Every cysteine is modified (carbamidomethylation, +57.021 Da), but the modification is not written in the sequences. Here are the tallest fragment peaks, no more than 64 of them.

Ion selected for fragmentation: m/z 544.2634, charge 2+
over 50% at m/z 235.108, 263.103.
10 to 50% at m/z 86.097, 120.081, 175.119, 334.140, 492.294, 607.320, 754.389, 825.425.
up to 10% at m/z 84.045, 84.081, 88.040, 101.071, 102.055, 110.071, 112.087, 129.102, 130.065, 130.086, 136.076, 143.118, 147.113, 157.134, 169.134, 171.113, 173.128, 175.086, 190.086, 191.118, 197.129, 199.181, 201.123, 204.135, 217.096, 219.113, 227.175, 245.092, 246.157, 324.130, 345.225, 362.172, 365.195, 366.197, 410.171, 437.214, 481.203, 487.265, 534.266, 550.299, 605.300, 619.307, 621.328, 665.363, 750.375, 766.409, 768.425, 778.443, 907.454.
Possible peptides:
1. DFAFDFVAR (99%)
PTMs: none | Monoisotopic mass: 1086.5134 Da | Error: -1.1 ppm | Intensity explained: 75% | Bonds covered: 7 of 8 | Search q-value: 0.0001 | Measured neutral mass: 1086.512 Da | Residues the ladder does not order: D1-F2
Marked peaks:
y_1 175.12
y_2 246.16
y_3 345.23
y_4 492.29
y_5 607.32
y_6 754.39
y_7 825.43
b_2 263.10
b_3 334.14
b_2-18 245.09
a_1 88.04
a_2 235.11
internal VA-28 143.12
internal VA 171.11
internal FA-28 191.12
internal FA 219.11
internal DFV 362.17
internal FDF 410.17
immonium R-17 112.09
immonium F 120.08

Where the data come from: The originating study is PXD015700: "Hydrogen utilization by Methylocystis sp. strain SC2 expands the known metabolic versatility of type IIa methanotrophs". The biological source of the sample is Methylocystis hydrogenophila. The sample: strain: SC2; material: cells. Peptides were produced with trypsin as the protease. The experiment used Q Exactive as its mass spectrometer.